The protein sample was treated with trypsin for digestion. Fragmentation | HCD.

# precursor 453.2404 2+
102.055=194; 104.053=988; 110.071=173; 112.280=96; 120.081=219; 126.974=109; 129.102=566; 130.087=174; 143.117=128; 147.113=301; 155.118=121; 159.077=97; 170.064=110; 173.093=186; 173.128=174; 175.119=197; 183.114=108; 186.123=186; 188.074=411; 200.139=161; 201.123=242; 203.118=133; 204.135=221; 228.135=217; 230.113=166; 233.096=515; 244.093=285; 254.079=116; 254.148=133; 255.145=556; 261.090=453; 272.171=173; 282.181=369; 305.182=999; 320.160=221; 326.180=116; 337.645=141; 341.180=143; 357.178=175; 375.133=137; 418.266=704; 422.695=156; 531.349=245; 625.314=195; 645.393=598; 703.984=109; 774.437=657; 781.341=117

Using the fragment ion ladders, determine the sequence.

The precursor's neutral mass is 904.466 Da, given m/z 453.2404 and charge 2+.

y series, read from the C-terminus, beginning at water plus a proton (19.018):
y1 147.113: +128.095 = K
y2 204.135: +57.022 = G
y3 305.182: +101.047 = T
y4 418.266: +113.084 = L/I
y5 531.349: +113.083 = L/I
y6 645.393: +114.044 = N
y7 774.437: +129.044 = E
The gap from the last y ion to the whole peptide (MH+) is 131.04, which corresponds to M

b ions: N-terminus first, starting mass one proton (1.007):
b2 261.090: +260.083 = a gap, perhaps E + M
b3 375.133: +114.043 = N

Matched peptide: MENIITGK. Calculated mass: 904.469 Da. The mass differences alone cannot distinguish L from I.

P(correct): 0.99
Matched peaks:
- y1, 147.113
- y2, 204.135
- y3, 305.182
- y4, 418.266
- y5, 531.349
- y6, 645.393
- y7, 774.437
- b2, 261.090
- b3, 375.133
- y1-18, 129.102
- y1-17, 130.087
- y2-18, 186.123
- y4-17^2, 201.123
- a2, 233.096
- int. TG, 159.077
- int. NI-28, 200.139
- int. NI, 228.135
- int. EN, 244.093
- int. ENI, 357.178
- immonium E, 102.055
- immonium M, 104.053